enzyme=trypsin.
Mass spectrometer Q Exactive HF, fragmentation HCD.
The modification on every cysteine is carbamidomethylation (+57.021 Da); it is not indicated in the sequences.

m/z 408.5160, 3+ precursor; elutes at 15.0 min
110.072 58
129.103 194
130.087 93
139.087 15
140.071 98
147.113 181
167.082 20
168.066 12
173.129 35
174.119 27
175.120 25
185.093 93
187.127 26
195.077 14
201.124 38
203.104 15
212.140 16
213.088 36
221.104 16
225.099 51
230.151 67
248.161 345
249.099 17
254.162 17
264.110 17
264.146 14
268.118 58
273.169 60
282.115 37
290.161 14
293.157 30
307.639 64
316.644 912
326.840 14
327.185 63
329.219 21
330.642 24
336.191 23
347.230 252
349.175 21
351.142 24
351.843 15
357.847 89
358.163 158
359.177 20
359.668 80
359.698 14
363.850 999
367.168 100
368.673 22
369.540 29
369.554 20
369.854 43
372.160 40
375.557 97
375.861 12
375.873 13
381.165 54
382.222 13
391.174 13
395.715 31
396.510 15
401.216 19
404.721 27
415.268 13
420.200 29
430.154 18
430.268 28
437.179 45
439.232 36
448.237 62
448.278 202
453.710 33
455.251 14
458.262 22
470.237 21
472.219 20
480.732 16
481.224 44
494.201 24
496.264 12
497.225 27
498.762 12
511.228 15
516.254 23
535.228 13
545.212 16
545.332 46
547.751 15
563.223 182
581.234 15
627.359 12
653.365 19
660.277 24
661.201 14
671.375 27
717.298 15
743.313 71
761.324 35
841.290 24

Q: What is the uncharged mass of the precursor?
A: Using (m/z − 1.00728) × 3, the mass is 1222.526 Da.

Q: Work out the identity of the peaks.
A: H immonium (110.072), y1-H2O (129.103), y1-NH3 (130.087), y1 (147.113), y3²⁺ (174.119), a2 (203.104), b2-H2O (213.088), y2-H2O (230.151), y2 (248.161), y5²⁺ (273.169), y3-H2O (329.219), y7-H3PO4²⁺ (336.191), y3 (347.230), precursor-H3PO4³⁺ (375.861), y8-H3PO4²⁺ (404.721), b8-H2O²⁺ (430.154), y4-H2O (430.268), b4-H2O (437.179), y9-H3PO4²⁺ (448.237), y4 (448.278), y8²⁺ (453.710), b5-H2O (494.201), y9²⁺ (497.225), y10-H3PO4²⁺ (498.762), y5 (545.332), y10²⁺ (547.751), b6-H3PO4 (581.234), b6-H2O (661.201), y7-H3PO4 (671.375)

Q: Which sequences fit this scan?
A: ETSHGS(ph)PTVTK (0.99)

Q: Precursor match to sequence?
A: m/z (calc) = 408.5150; error = +2.5 ppm.

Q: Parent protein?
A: Nuclear receptor coactivator 7 (NCOA7, Q8NI08), residues 379 to 389.

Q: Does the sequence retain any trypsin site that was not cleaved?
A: The peptide contains none.

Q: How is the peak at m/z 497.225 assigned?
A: The annotation at m/z 497.225 is y9²⁺, which stands for the last 9 residues (SHGSPTVTK), charge 2+.